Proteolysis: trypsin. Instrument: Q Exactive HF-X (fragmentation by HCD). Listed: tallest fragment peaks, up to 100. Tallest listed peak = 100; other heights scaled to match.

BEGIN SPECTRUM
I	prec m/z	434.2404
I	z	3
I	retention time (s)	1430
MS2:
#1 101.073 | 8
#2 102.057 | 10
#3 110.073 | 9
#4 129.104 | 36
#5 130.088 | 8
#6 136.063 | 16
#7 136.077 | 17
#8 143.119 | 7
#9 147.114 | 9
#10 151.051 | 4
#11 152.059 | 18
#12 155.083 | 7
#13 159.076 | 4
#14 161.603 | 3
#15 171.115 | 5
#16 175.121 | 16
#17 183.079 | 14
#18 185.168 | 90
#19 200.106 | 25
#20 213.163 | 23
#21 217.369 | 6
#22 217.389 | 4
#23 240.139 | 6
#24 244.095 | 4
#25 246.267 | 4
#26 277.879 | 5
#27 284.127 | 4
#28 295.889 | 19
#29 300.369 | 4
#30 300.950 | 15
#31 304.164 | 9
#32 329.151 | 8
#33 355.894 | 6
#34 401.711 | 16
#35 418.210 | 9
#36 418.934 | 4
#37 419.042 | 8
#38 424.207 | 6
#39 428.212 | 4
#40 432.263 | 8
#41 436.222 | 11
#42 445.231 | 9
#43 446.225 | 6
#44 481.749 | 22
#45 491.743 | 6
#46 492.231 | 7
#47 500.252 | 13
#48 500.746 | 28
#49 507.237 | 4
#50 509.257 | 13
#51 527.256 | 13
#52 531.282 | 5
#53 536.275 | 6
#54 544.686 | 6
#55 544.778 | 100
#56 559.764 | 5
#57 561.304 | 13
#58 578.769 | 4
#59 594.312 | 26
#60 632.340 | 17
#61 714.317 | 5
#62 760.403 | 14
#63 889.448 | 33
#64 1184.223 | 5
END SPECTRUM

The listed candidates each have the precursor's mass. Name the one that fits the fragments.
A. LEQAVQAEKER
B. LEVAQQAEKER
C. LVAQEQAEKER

LVAQEQAEKER, listed as C. Compare the matched b and y ions: 7 for A, 7 for B and 12 for C.

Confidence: 99%
What each peak is:
imm Q: 101.073
imm E: 102.057
internal-VA-CO: 143.119
internal-VA: 171.115
y1: 175.121
a2: 185.168
internal-AQ: 200.106
b2: 213.163
y2: 304.164
internal-AQE: 329.151
y3: 432.263
y7-H2O++: 436.222
y7++: 445.231
y8-H2O++: 500.252
y8-NH3++: 500.746
y8++: 509.257
y9++: 544.778
y4: 561.304
y10++: 594.312
y5: 632.340
y6: 760.403
y7: 889.448